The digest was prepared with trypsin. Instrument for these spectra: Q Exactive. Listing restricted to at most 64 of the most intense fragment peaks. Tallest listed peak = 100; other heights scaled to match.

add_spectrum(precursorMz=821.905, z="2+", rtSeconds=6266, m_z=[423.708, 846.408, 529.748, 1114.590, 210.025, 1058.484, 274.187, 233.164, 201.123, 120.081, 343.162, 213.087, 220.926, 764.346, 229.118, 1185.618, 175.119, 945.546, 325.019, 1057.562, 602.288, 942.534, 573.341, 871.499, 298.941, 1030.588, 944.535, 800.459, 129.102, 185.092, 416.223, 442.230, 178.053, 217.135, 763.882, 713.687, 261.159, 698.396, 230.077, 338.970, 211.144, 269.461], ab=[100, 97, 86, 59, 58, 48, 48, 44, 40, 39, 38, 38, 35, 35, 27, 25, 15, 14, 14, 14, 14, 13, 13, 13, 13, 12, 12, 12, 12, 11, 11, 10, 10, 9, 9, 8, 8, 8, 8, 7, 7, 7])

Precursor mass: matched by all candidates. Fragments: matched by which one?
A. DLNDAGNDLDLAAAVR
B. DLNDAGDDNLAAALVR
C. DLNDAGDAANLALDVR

DLNDAGDAANLALDVR, listed as C.

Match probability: 99%
Ion assignments: y11 = 1114.590 | y2 = 274.187 | a2 = 201.123 | b3 = 343.162 | b2 = 229.118 | y12 = 1185.618 | y1 = 175.119 | y10 = 1057.562 | y9 = 942.534 | y5 = 573.341 | y8 = 871.499 | y7 = 800.459